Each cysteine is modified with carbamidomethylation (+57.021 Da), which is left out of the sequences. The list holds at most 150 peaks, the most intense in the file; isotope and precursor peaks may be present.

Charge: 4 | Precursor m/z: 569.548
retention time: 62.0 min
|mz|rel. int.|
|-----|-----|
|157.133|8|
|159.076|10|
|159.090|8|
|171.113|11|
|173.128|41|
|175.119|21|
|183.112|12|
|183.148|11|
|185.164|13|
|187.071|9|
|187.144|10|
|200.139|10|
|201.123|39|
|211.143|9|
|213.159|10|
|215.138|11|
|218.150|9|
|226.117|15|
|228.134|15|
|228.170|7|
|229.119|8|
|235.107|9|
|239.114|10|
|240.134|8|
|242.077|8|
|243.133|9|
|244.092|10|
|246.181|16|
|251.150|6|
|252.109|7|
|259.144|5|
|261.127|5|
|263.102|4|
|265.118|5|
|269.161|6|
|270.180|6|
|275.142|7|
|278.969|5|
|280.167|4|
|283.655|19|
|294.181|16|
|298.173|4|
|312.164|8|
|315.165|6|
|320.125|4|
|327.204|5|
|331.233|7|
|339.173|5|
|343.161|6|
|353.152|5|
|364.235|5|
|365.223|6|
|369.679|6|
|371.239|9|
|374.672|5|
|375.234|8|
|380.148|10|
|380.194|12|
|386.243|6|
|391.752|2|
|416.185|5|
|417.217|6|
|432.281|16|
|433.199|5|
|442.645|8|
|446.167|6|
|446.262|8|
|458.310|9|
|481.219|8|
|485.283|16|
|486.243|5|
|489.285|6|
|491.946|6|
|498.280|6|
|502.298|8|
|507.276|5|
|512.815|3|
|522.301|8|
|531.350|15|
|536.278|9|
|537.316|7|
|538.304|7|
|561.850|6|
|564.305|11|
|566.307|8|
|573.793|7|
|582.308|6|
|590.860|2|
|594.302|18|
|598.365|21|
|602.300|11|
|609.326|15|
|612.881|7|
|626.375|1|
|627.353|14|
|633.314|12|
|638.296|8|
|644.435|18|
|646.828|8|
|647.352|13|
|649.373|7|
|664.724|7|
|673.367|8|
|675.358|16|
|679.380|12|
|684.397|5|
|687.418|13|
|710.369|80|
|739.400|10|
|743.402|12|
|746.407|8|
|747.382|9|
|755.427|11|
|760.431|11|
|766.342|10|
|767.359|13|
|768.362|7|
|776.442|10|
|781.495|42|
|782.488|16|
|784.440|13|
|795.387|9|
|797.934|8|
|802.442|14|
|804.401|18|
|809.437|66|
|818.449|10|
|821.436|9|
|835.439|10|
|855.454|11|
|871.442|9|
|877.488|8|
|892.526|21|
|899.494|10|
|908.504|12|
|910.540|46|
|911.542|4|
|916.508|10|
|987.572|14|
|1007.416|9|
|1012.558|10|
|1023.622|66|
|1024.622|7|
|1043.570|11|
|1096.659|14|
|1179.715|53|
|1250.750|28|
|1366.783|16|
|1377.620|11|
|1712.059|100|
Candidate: GATHNLGDGSDAGVIEHLVSVVK
How sure: confident
Theoretical neutral mass: 2274.1604 Da
Backbone bonds with an ion: 15 of 22
From protein: DUF1749-domain-containing protein (CAALFM_C302090CA, A0A1D8PJC7)
Observed mass: 2274.163 Da
Residues the ladder does not order: G1-N5, G7-D8, G9-D11
What each peak is:
b22 3+ 710.37
y9 1023.62
y11 1179.72
y8 910.54
y7 781.50
y3 2+ 173.13
y12 1250.75
y8-H2O 892.53
b6 594.30
y6 644.44
y4 432.28
y2 246.18
internal AGV 228.13
y5 531.35
b7-H2O 633.31
internal IEH 380.19
y15 2+ 755.43
b8 766.34
internal DAG 244.09
b11-H2O 1007.42
a6 566.31
b5 481.22
y15-H2O 2+ 746.41
y2-H2O 228.17
y9 13C 1024.62
y10 2+ 561.85
internal LGDG 343.16
internal GVI 270.18
b8-H2O 2+ 374.67
y8 13C 911.54

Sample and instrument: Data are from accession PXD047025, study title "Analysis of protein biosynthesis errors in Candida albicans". Sample organism: Candida albicans. Experimental condition: strain: T0; genotype: wild type; material: cells; medium: YPD; time: exponential phase (OD 1.0-1.5). Digested with trypsin. Mass spectrometer used: Q Exactive.